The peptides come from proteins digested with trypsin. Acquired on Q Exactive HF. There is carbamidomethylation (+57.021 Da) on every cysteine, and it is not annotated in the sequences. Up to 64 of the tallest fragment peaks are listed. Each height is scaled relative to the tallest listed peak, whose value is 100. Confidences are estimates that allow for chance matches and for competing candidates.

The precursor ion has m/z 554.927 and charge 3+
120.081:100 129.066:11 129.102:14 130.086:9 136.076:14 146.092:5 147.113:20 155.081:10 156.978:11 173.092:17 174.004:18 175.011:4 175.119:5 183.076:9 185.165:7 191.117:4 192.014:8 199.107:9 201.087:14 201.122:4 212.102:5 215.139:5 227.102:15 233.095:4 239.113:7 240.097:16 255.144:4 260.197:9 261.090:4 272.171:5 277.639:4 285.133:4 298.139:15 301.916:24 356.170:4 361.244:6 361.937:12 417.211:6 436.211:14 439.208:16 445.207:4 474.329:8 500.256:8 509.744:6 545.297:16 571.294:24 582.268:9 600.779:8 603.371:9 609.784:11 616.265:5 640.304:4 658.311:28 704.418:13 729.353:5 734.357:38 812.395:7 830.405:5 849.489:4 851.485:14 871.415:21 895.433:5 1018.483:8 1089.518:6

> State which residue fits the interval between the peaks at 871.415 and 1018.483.
A residue mass of 147.068, that of phenylalanine (F), matches the observed gap of 147.068.

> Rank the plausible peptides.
{"EAFPEAFHYANNPR": "99%"}

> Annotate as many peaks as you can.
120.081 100 F immonium
129.066 11 n/a
129.102 14 n/a
130.086 9 n/a
136.076 14 Y immonium
146.092 5 n/a
147.113 20 n/a
155.081 10 n/a
156.978 11 n/a
173.092 17 a2
174.004 18 n/a
175.011 4 n/a
175.119 5 y1
183.076 9 b2-H2O
185.165 7 n/a
191.117 4 n/a
192.014 8 n/a
199.107 9 internal PE-CO
201.087 14 b2
201.122 4 n/a
212.102 5 internal NP
215.139 5 n/a
227.102 15 internal PE
233.095 4 n/a
239.113 7 n/a
240.097 16 n/a
255.144 4 y2-NH3
260.197 9 n/a
261.090 4 n/a
272.171 5 y2
277.639 4 y5-NH3++
285.133 4 internal FH
298.139 15 internal PEA
301.916 24 n/a
356.170 4 internal AFH
361.244 6 n/a
361.937 12 n/a
417.211 6 a4
436.211 14 y7++
439.208 16 y11+++
445.207 4 b4
474.329 8 n/a
500.256 8 y4
509.744 6 y8++
545.297 16 n/a
571.294 24 y5
582.268 9 internal PEAFH
600.779 8 y10-H2O++
603.371 9 n/a
609.784 11 y10++
616.265 5 n/a
640.304 4 n/a
658.311 28 y11++
704.418 13 n/a
729.353 5 n/a
734.357 38 y6
812.395 7 n/a
830.405 5 n/a
849.489 4 n/a
851.485 14 n/a
871.415 21 y7
895.433 5 n/a
1018.483 8 y8
1089.518 6 y9
Apparently also in the isolation window: QQFTELTIK (2+), giving y1 147.113, y2 260.197, y3 361.244, y4 474.329, y5 603.371, y6 704.418, y7 851.485